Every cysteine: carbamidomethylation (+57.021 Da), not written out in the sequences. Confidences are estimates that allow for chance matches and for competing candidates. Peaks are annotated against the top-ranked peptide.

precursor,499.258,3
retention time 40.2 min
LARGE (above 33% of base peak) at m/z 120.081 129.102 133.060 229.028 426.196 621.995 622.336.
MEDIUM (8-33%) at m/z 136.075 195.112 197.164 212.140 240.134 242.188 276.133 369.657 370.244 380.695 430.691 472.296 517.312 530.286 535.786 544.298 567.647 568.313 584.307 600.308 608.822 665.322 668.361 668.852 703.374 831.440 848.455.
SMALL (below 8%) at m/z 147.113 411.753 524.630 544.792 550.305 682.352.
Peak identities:
y1+ 133.060
y5+ 665.322
b2+ 242.188
b3+ 370.244
b4+ 517.312
b6+ 703.374
b7+ 831.440
b9++ 544.298
b10++ 608.822
b11++ 682.352
b9-NH3++ 535.786
b10-NH3++ 600.308
internal QF 276.133
immonium F 120.081
Match: KIQFADQKQEFN
Confidence: near certain
Not ruled out: n/a
Mods: none
Molecular formula: C67H102N18O21
Explained intensity: 41%
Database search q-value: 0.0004
Protein match: Isoform 2 of Adenosylhomocysteinase 3 (AHCYL2, Q96HN2-2)
Position in protein: 121-132
Organism: Homo sapiens
Order taken from the database: K1-I2, A5-D6, K8-Q9

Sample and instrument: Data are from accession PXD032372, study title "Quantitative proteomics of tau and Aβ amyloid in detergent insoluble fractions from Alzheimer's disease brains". The sample was taken from Homo sapiens. Experimental condition: material: frontal cortex; clinical group: Alzheimer's disease. Peptides were produced with Lys-N as the protease. These are HCD spectra acquired on Orbitrap Eclipse.